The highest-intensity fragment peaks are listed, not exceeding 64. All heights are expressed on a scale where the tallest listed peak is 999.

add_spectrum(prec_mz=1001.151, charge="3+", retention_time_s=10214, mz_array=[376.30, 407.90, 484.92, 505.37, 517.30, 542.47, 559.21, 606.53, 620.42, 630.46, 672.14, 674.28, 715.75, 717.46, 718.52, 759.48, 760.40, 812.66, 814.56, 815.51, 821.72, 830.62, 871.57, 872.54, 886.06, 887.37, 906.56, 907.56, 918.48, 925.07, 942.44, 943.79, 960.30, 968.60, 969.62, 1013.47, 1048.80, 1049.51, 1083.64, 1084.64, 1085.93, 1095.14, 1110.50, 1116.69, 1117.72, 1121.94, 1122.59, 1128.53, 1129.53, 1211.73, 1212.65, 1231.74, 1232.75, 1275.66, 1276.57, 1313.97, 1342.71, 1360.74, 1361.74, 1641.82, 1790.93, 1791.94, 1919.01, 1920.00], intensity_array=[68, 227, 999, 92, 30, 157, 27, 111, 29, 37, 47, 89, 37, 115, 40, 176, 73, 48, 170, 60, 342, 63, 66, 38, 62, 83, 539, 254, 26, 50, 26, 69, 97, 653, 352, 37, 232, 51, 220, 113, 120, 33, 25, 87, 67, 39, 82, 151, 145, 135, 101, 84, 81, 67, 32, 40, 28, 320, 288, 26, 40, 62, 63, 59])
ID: [+229.1629]-SAELEFPLDEPDSMGADPGPPDEK[+229.1629] (prob. 99%)
Modified residues: a TMT 6/10/11-plex tag on the N-terminus and a TMT 6/10/11-plex tag on K24
Formula: C125[13C]8H203N27[15N]2O47S
Intensity explained: 84%
Backbone bonds with an ion: 17 of 23
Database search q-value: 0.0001
Source protein: Microprocessor complex subunit DGCR8 (DGCR8, Q8WYQ5)
Position in protein: 385-408
Organism: Homo sapiens
Order not shown by the fragments: S1-E3, P7-L8, P11-S13, G15-A16
Annotation: y7++ 484.92, y7+ 968.60, b6+ 906.56, y7+ isotope 969.62, y14++ 821.72, b10+ 1360.74, b10+ isotope 1361.74, b6+ isotope 907.56, y18++ 1048.80, y5++ 407.90, y8+ 1083.64, b5+ 759.48, y5+ 814.56, y8++ 542.47, y10+ 1211.73, y4+ 717.46, y8+ isotope 1084.64, y10++ 606.53, y10+ isotope 1212.65, b16++ 960.30, y2+ 505.37, b8+ 1116.69, b9+ 1231.74, b9+ isotope 1232.75, b5+ isotope 760.40, y16++ 943.79, y1+ 376.30, b8+ isotope 1117.72, y6+ 871.57, b16+ 1919.01, b13++ 830.62, y15++ 886.06, y5+ isotope 815.51, b16+ isotope 1920.00, b14+ 1790.93, y4+ isotope 718.52, y19++ 1121.94, y6+ isotope 872.54, b4+ 630.46, b3+ 517.30, y3+ 620.42

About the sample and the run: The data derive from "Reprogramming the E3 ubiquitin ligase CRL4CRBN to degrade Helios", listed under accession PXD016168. Organism of origin: Homo sapiens. Experimental condition: run type: fraction series; strain: Jurkat; material: cells; health: T-cell acute lymphoblastic leukemia cell line; time: 4 hours; tmt channels: vehicle (DMSO) x3, ALV1 1 µM, ALV2 1 µM; fraction: 14. Proteins were proteolysed with trypsin. The instrument was Orbitrap Fusion Lumos, and the fragmentation method was CID. Expect fragment mass errors of up to 0.5 m/z.